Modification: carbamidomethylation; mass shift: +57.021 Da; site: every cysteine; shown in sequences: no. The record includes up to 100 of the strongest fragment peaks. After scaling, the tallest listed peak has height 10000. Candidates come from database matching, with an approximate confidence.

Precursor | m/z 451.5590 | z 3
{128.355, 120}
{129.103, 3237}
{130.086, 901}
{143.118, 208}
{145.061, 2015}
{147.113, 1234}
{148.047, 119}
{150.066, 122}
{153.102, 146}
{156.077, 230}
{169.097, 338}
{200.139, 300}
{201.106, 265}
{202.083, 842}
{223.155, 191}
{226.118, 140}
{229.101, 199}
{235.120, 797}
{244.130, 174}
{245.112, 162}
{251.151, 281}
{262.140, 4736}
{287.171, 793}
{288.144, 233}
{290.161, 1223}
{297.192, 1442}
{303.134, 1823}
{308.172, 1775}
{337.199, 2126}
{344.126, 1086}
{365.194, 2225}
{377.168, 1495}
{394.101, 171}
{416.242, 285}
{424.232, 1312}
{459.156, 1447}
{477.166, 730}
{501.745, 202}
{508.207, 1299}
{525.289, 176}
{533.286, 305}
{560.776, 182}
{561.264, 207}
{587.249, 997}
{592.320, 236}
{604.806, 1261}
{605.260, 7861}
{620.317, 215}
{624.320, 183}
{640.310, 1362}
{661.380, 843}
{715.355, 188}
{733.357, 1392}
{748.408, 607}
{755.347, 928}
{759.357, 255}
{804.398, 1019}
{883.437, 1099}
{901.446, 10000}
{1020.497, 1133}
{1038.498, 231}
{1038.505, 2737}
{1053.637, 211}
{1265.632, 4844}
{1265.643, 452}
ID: SGGIHPAKPMDDK
Certainty: firm
Mods: none
Elemental formula: C57H93N17O19S
Calculated monoisotopic mass: 1351.6554 Da
Neutral mass: 1351.655 Da
Assignments:
mz,ion
129.10,y1-H2O+
130.09,y1-NH3+
145.06,b2+
147.11,y1+
169.10,internal PA
200.14,internal AK
201.11,internal PM-CO
202.08,b3+
223.16,internal IH-CO
229.10,internal PM
235.12,internal HP
244.13,y2-H2O+
245.11,y2-NH3+
251.15,internal IH
262.14,y2+
297.19,internal PAK
303.13,y5++
308.17,internal GIH
344.13,internal PMD
365.19,internal GGIH
377.17,y3+
459.16,internal PMDD
508.21,y4+
525.29,internal PAKPM
587.25,y5-H2O+
592.32,a7+
604.81,y11++
605.26,y5+
620.32,b7+
624.32,y12-H2O++
640.31,internal PAKPMD
733.36,y6+
748.41,b8+
804.40,y7+
883.44,y8-H2O+
901.45,y8+
1020.50,y9-H2O+
1038.51,y9+
1265.63,y12+

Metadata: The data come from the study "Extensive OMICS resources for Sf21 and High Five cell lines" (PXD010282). The study covers Spodoptera frugiperda and Trichoplusia ni. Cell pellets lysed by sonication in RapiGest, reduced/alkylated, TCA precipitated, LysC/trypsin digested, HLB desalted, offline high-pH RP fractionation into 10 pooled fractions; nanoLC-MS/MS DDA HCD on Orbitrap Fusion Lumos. Sample details: strain: High Five; material: cells; extract: tryptic peptides, high pH reversed-phase prefractionated; method: MaxQuant Andromeda peak list, HCD FTMS. The digestion used trypsin. The software merged each recognised isotope cluster into one peak at charge 1.